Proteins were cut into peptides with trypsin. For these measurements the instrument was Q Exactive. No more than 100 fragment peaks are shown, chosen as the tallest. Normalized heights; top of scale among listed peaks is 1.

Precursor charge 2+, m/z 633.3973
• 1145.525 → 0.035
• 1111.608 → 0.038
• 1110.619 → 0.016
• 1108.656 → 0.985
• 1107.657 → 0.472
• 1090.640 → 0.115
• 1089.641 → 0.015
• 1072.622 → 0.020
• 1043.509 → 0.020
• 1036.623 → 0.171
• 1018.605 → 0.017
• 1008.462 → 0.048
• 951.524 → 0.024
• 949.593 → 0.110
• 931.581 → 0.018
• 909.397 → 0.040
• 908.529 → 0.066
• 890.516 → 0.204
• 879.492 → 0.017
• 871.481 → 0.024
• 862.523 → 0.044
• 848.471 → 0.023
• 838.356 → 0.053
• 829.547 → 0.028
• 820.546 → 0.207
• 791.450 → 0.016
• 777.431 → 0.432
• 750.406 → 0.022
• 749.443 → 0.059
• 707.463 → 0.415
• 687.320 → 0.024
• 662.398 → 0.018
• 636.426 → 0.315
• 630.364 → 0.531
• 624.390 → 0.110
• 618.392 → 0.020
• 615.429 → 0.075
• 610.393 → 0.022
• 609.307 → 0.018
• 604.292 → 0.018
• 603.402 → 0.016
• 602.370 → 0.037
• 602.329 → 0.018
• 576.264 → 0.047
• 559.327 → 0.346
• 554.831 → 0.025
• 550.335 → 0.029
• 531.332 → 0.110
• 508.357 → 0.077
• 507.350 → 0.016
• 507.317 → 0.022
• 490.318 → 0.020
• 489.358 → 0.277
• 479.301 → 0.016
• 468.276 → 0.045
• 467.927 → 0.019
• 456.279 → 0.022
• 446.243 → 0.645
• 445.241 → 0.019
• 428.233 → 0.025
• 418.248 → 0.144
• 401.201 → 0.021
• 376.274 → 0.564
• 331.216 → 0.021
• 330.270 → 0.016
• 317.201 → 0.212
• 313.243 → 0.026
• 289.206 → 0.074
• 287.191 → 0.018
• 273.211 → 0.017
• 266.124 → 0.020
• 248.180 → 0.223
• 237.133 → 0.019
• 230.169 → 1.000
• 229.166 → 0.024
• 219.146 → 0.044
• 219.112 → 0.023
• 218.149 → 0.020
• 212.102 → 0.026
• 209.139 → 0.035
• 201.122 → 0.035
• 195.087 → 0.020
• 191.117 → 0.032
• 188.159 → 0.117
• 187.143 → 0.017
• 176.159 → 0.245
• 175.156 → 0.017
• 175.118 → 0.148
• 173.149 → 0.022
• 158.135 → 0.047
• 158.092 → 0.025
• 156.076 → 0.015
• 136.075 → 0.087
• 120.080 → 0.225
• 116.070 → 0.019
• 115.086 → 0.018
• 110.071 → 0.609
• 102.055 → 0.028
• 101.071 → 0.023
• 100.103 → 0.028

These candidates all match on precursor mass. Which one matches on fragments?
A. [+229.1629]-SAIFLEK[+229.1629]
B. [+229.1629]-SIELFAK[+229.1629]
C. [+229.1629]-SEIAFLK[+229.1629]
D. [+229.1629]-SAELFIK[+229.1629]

C fits best.

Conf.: 0.99
Labelled peaks: 376.274 -> y1; 489.358 -> y2; 636.426 -> y3; 707.463 -> y4; 820.546 -> y5; 949.593 -> y6; 317.201 -> b1; 446.243 -> b2; 559.327 -> b3; 630.364 -> b4; 777.431 -> b5; 890.516 -> b6; 931.581 -> y6-H2O; 428.233 -> b2-H2O; 289.206 -> a1; 418.248 -> a2; 531.332 -> a3; 602.370 -> a4; 862.523 -> a6; 624.390 -> prec-H2O 2+; 191.117 -> int. AF-CO; 219.112 -> int. AF; 102.055 -> immonium E; 120.080 -> immonium F; 230.169 -> cleaved tag